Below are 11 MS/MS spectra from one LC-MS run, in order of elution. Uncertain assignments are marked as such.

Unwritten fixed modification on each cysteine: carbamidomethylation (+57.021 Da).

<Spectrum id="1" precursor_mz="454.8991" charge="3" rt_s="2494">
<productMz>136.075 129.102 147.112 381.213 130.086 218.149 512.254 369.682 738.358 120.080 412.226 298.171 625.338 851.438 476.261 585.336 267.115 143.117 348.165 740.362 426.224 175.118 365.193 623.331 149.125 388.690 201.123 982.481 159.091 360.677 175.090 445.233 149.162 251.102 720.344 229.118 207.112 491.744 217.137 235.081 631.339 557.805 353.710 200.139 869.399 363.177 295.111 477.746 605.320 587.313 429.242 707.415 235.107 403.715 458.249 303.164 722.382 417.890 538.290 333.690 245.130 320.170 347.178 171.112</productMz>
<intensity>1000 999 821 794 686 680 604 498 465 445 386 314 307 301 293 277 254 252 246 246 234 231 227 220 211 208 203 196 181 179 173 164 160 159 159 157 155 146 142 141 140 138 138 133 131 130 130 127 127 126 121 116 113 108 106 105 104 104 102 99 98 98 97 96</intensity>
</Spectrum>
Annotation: 147.112 -> y1 +K, 218.149 -> y2 +A, 381.213 -> y3 +Y, 512.254 -> y4 +M, 625.338 -> y5 +L, 740.362 -> y6 +D, 348.165 -> b3 +LD[-18.0106]H, 476.261 -> b4 +K, 623.331 -> b5 +F, 738.358 -> b6 +D, 369.682 -> b6 2+, 851.438 -> b7 +L, 426.224 -> b7 2+, 982.481 -> b8 +M, 491.744 -> b8 2+, 129.102 -> y1-H2O, 130.086 -> y1-NH3, 200.139 -> y2-H2O, 201.123 -> y2-NH3, 458.249 -> b4-H2O, 605.320 -> b5-H2O, 303.164 -> b5-H2O 2+, 720.344 -> b6-H2O, 360.677 -> b6-H2O 2+, 320.170 -> a3, 207.112 -> int(YA-CO), 217.137 -> int(LM-CO), 229.118 -> int(DL), 235.081 -> int(D[-18.0106]H), 235.107 -> int(YA), 245.130 -> int(LM), 267.115 -> int(MY-CO), 295.111 -> int(MY), 363.177 -> int(D[-18.0106]HK), 120.080 -> immonium F, 136.075 -> immonium Y
Suggested sequence: LD[-18.0106]HKFDLMYAK
Conf.: leaning, 80%
Alternative assignments: something unlisted (doubtful, 20%)
Precursor neutral mass: 1361.675 Da

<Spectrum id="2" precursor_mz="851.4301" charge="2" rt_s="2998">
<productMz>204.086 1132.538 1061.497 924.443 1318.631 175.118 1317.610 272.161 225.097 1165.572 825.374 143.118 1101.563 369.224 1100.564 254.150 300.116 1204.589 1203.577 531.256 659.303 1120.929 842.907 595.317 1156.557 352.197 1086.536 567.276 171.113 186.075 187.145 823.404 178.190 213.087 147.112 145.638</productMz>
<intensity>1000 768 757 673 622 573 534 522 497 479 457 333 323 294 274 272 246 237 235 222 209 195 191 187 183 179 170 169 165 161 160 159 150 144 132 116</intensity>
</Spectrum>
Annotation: 175.118 -> y1 +R, 825.374 -> y7, 924.443 -> y8 +V, 1061.497 -> y9 +H, 531.256 -> y9 2+, 1132.538 -> y10 +A, 1203.577 -> y11 +A, 1317.610 -> y12 +N, 171.113 -> b2 +GI, 272.161 -> b3 +T, 254.150 -> b3-H2O, 143.118 -> a2, 1204.589 -> y11 isotope
Suggested sequence: GITINAAHVEYS[+27.9949]TAAR
Conf.: tentative, 60%
Alternative assignments: GITINAAHVEYST[+27.9949]AAR (doubtful, 25%); something unlisted (doubtful, 15%)
Source protein: Elongation factor Tu, mitochondrial (TUFM, P49411); Residues: 108-123; Precursor neutral mass: 1700.846 Da

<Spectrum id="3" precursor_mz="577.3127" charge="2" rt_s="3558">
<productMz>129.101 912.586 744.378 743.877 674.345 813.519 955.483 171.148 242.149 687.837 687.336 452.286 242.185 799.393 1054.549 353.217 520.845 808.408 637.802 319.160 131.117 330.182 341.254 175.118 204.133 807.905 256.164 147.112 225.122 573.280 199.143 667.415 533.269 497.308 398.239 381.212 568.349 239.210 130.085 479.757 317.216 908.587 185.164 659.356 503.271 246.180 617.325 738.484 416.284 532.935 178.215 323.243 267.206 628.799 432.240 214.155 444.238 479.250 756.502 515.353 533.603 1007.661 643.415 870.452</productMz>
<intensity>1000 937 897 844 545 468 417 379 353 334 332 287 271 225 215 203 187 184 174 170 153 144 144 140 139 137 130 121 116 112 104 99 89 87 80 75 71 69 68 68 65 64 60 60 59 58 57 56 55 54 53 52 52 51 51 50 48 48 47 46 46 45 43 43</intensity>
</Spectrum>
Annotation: 147.112 -> y1 +K, 204.133 -> y2 +G, 319.160 -> y3 +D, 432.240 -> y4 +I, 617.325 -> y6 +NA, 674.345 -> y7 +G, 955.483 -> y10 +D[-18.0106]AL, 1054.549 -> y11 +V, 199.143 -> b2 +VV, 129.101 -> y1-H2O, 130.085 -> y1-NH3, 171.148 -> a2
Suggested sequence: VVD[-18.0106]ALGNAIDGK
Conf.: fairly confident, 85%
Alternative assignments: something unlisted (doubtful, 15%)
Chemical formula: C50H84N14O17; Precursor mass error: -2.6 ppm; Source protein: ATP synthase F(1) complex subunit alpha, mitochondrial (ATP5F1A, P25705); Residues: 150-161; Precursor neutral mass: 1152.611 Da

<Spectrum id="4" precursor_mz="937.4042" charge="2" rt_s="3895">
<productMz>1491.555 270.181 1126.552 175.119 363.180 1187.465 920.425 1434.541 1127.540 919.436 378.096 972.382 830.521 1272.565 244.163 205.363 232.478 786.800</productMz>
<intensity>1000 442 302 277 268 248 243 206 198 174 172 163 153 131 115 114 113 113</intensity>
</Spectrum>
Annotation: 175.119 -> y1 +R, 363.180 -> y3 +MG, 972.382 -> y8, 1187.465 -> y10 +TN, 1434.541 -> y12 +SC, 1491.555 -> y13 +G, 270.181 -> b3 +VGL
Suggested sequence: VGLIGSCTNS[+27.9949]SYEDMGR
Conf.: doubtful, 20%
Alternative assignments: VGLIGSCTNSS[+27.9949]YEDMGR (doubtful, 20%); something unlisted (tentative, 60%)
Precursor neutral mass: 1872.794 Da

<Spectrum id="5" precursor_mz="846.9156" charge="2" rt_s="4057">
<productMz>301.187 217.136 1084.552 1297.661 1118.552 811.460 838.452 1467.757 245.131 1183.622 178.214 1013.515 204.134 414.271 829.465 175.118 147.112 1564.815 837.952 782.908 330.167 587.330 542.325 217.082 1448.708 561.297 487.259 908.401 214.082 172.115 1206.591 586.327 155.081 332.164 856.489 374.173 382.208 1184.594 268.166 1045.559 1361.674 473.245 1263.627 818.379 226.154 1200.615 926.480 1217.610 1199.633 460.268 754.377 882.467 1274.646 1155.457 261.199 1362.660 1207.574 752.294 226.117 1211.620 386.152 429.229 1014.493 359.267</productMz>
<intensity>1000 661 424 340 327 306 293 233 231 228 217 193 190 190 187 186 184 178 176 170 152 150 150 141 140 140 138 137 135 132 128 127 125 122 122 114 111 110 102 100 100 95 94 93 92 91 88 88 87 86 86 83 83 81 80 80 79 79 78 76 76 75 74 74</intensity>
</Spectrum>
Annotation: 147.112 -> y1 +K, 204.134 -> y2 +G, 301.187 -> y3 +P, 414.271 -> y4 +L, 542.325 -> y5 +Q, 829.465 -> y8 +STV, 1118.552 -> y10 +CT[+27.9949], 1217.610 -> y11 +V, 1274.646 -> y12 +G, 1361.674 -> y13 +S, 1448.708 -> y14 +S, 245.131 -> b2 +ML, 332.164 -> b3 +S, 811.460 -> y8-H2O, 217.136 -> a2, 268.166 -> int(LPG)
Suggested sequence: MLSSGVCT[+27.9949]STVQLPGK
Conf.: leaning, 70%
Alternative assignments: MLSSGVCTS[+27.9949]TVQLPGK (doubtful, 15%); MLSSGVCTST[+27.9949]VQLPGK (doubtful, 5%)
Source protein: Retinol dehydrogenase 11 (RDH11, Q8TC12); Residues: 27-42; Precursor neutral mass: 1691.817 Da

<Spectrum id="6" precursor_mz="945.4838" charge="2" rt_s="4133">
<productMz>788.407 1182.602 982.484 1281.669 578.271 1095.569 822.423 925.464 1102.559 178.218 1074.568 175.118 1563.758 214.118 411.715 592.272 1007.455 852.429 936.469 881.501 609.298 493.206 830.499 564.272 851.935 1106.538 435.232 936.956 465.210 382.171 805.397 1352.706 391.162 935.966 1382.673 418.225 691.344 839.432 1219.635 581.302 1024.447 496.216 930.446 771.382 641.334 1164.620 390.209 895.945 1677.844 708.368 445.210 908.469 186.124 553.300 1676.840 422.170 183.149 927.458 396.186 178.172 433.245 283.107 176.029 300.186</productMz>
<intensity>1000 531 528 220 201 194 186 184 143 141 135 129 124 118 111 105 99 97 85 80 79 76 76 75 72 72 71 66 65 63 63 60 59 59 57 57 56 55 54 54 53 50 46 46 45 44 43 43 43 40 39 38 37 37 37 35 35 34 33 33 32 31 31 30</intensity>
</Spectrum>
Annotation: 175.118 -> y1 +R, 390.209 -> y4 +SGA, 578.271 -> y6 +GM, 788.407 -> y8 +PI, 925.464 -> y9 +H, 982.484 -> y10 +G, 1095.569 -> y11 +L, 1182.602 -> y12 +S, 1281.669 -> y13 +V, 641.334 -> y13 2+, 1352.706 -> y14 +A, 1563.758 -> y17 +N[-17.0265]GG, 1676.840 -> y18 +I, 895.945 -> y19 2+ +N, 214.118 -> b2 +VN, 609.298 -> b7, 708.368 -> b8 +V, 1102.559 -> b12, 771.382 -> y8-NH3, 592.272 -> b7-NH3, 186.124 -> a2, 581.302 -> a7, 1074.568 -> a12, 936.469 -> prec-H2O 2+, 382.171 -> int(NIN[-17.0265]G), 1677.844 -> y18 isotope
Suggested sequence: VNIN[-17.0265]GGAVSLGHPIGMSGAR
Conf.: leaning, 70%
Alternative assignments: something unlisted (doubtful, 30%)
Precursor neutral mass: 1888.953 Da

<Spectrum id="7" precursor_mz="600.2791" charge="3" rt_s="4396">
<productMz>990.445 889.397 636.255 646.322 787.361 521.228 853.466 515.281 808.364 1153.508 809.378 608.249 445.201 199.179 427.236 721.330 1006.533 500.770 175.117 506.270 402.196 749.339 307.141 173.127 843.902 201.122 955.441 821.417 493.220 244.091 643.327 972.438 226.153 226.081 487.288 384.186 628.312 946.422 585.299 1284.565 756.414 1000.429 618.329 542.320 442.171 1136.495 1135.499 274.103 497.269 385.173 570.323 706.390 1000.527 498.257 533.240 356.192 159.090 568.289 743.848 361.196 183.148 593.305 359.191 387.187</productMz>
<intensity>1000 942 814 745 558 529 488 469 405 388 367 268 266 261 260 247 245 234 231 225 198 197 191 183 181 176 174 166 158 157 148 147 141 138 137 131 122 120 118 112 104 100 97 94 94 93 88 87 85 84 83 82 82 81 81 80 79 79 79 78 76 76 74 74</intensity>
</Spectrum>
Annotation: 175.117 -> y1 +R, 361.196 -> y2 +W, 521.228 -> y3 +C, 636.255 -> y4 +D, 749.339 -> y5 +L, 889.397 -> y7 +GT[-18.0106], 445.201 -> y7 2+, 990.445 -> y8 +T, 1153.508 -> y9 +Y, 402.196 -> b4, 515.281 -> b5 +I, 646.322 -> b6 +M, 809.378 -> b7 +Y, 972.438 -> y8-H2O, 1135.499 -> y9-H2O, 384.186 -> b4-H2O, 385.173 -> b4-NH3, 497.269 -> b5-H2O, 498.257 -> b5-NH3, 628.312 -> b6-H2O, 487.288 -> a5, 618.329 -> a6, 274.103 -> int(GTD), 387.187 -> int(GTDI), 159.090 -> immonium W, 1136.495 -> y9-H2O isotope
Suggested sequence: KGTDIMYTGT[-18.0106]LDCWR
Conf.: fairly confident, 85%
Alternative assignments: something unlisted (doubtful, 15%)
Chemical formula: C78H119N21O24S2; Precursor mass error: -1.3 ppm; Source protein: ADP/ATP translocase 2 (SLC25A5, P05141); Residues: 245-259; Precursor neutral mass: 1797.815 Da

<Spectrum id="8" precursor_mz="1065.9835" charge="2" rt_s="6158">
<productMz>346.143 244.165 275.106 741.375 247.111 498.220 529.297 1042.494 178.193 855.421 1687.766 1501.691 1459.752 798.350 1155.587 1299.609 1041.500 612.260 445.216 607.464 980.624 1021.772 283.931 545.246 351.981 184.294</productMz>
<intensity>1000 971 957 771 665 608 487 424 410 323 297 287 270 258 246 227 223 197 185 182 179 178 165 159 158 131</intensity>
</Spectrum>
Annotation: nothing assigned
Suggested sequence: not identified
Precursor neutral mass: 2129.952 Da

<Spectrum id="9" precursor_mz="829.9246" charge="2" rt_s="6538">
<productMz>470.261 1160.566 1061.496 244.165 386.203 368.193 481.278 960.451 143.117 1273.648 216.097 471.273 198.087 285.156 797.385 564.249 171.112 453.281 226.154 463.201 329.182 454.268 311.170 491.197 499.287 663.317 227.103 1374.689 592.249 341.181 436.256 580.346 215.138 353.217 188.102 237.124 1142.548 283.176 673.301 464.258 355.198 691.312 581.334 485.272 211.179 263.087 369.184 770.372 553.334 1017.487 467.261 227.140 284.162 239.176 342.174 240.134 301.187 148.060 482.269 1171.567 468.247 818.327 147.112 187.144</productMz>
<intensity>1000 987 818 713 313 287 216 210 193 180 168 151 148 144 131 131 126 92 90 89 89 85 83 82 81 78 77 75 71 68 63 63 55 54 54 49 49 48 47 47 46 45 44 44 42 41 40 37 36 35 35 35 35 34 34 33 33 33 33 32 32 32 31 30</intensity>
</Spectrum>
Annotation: 147.112 -> y1 +K, 244.165 -> y2 +P, 470.261 -> y4 +PE, 797.385 -> y7 +D[-18.0106]MV, 960.451 -> y8 +Y, 1061.496 -> y9 +T, 1160.566 -> y10 +V, 1273.648 -> y11 +L, 1374.689 -> y12 +T, 171.112 -> b2 +GI, 285.156 -> b3 +N, 386.203 -> b4 +T, 499.287 -> b5 +L, 226.154 -> y2-H2O, 227.140 -> y2-NH3, 355.198 -> y3-H2O, 1142.548 -> y10-H2O, 368.193 -> b4-H2O, 481.278 -> b5-H2O, 580.346 -> b6-H2O, 581.334 -> b6-NH3, 143.117 -> a2, 187.144 -> int(TL-CO), 188.102 -> int(NT-CO), 198.087 -> int(NT-H2O), 215.138 -> int(TL), 216.097 -> int(NT), 227.103 -> int(PE), 311.170 -> int(INT-H2O), 329.182 -> int(INT), 491.197 -> int(YD[-18.0106]MV)
Suggested sequence: GINTLVTYD[-18.0106]MVPEPK
Conf.: fairly confident, 85%
Alternative assignments: something unlisted (doubtful, 15%)
Chemical formula: C75H119N17O23S; Precursor mass error: -2.3 ppm; Source protein: Cytochrome c oxidase subunit 5A, mitochondrial (COX5A, P20674); Residues: 73-87; Precursor neutral mass: 1657.835 Da

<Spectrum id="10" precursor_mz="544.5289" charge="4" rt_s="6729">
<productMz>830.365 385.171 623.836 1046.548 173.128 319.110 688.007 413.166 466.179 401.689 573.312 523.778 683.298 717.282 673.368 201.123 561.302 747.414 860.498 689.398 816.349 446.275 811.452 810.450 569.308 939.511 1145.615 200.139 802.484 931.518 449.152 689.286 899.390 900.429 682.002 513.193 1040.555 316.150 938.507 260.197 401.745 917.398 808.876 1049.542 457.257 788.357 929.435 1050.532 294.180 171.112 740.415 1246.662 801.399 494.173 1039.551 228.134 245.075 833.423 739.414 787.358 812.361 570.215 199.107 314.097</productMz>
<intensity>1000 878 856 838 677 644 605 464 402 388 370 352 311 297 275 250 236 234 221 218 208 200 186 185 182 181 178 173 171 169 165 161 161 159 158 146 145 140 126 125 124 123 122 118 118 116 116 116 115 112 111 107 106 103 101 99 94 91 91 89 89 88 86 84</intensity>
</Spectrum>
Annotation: 260.197 -> y2 +IK, 446.275 -> y3 +W, 561.302 -> y4 +D, 689.398 -> y5 +K, 802.484 -> y6 +L, 401.745 -> y6 2+, 931.518 -> y7 +E, 1046.548 -> y8 +D, 523.778 -> y8 2+, 1145.615 -> y9 +V, 573.312 -> y9 2+, 1246.662 -> y10 +T, 623.836 -> y10 2+, 673.368 -> y11 2+ +V, 688.007 -> y18 3+, 683.298 -> b7, 830.365 -> b8 +F, 929.435 -> b9 +V, 457.257 -> y7-H2O 2+, 812.361 -> b8-H2O, 173.128 -> int(VT-CO), 201.123 -> int(VT), 245.075 -> int(DE), 316.150 -> int(TVD)
Suggested sequence: ID[-18.0106]GDKDGFVTVDELKDWIK
Conf.: doubtful, 30%
Alternative assignments: IDGD[-18.0106]KDGFVTVDELKDWIK (doubtful, 30%); IDGDKD[-18.0106]GFVTVDELKDWIK (doubtful, 30%); something unlisted (doubtful, 10%)
Source protein: Calumenin (CALU, O43852); Residues: 80-98; Precursor neutral mass: 2174.086 Da

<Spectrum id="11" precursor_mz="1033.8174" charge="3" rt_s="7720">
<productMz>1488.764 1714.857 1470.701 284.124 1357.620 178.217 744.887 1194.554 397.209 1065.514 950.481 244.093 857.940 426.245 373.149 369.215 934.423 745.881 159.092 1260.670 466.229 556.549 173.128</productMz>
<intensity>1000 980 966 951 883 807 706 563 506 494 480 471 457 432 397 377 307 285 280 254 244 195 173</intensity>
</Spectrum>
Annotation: 426.245 -> y4, 1260.670 -> y12, 1488.764 -> y14 +PM, 744.887 -> y14 2+, 1714.857 -> y16 +PE, 857.940 -> y16 2+, 244.093 -> b2 +DQ, 1357.620 -> b24-NH3 2+, 373.149 -> int(WGE), 159.092 -> immonium W
Suggested sequence: DQWGEYSCVFLPEPMGTANIQLHGPPR
Conf.: tentative, 60%
Alternative assignments: something unlisted (tentative, 40%)
Precursor neutral mass: 3098.430 Da

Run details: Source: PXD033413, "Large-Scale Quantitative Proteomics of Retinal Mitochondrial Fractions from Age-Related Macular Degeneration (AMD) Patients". Organism(s): Homo sapiens. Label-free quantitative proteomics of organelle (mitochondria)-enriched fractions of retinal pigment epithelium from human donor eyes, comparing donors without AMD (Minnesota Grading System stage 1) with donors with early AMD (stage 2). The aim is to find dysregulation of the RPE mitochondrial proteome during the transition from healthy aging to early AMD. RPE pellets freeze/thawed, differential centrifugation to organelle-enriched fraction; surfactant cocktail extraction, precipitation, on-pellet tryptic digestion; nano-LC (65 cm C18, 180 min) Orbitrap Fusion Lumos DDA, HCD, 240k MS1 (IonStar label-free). Sample conditions: material: retinal pigment epithelium, organelle-enriched fraction; clinical group: early AMD (Minnesota Grading System stage 2). Digest: trypsin. For these measurements the instrument was Orbitrap Fusion Lumos.